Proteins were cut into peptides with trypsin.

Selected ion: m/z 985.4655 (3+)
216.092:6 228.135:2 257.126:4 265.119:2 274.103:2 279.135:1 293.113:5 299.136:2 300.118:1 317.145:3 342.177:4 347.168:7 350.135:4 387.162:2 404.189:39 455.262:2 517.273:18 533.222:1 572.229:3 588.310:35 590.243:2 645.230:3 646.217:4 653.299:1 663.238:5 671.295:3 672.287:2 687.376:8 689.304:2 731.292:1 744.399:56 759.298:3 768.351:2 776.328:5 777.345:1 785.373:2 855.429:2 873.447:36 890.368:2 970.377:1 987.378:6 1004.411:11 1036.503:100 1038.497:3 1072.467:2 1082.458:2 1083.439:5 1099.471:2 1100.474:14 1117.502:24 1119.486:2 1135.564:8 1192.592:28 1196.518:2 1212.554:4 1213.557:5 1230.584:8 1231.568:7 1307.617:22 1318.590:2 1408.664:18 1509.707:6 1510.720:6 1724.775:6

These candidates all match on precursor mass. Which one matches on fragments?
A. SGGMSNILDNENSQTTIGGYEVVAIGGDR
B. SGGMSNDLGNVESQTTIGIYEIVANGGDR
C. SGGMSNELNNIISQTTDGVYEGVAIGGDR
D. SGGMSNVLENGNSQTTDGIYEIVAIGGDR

Answer: C
Matched b and y ions stand at 7 for A, 2 for B, 19 for C and 5 for D.

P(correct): 99%
Peak assignments: 228.135 int LN, 265.119 int YE-CO, 274.103 int TDG, 293.113 int YE, 299.136 int SQT-H2O, 317.145 int SQT, 342.177 int LNN, 347.168 y(3), 350.135 int YEG, 387.162 y(4)-NH3, 404.189 y(4), 455.262 int LNNI, 517.273 y(5), 588.310 y(6), 645.230 b(7)-H2O, 646.217 b(7)-NH3, 663.238 b(7), 687.376 y(7), 744.399 y(8), 759.298 b(8)-NH3, 776.328 b(8), 855.429 y(9)-H2O, 873.447 y(9), 890.368 b(9), 987.378 b(10)-NH3, 1004.411 b(10), 1036.503 y(10), 1099.471 b(11)-H2O, 1100.474 b(11)-NH3, 1117.502 b(11), 1135.564 y(11), 1192.592 y(12), 1212.554 b(12)-H2O, 1213.557 b(12)-NH3, 1230.584 b(12), 1307.617 y(13), 1408.664 y(14), 1509.707 y(15), 1510.720 y(15) iso1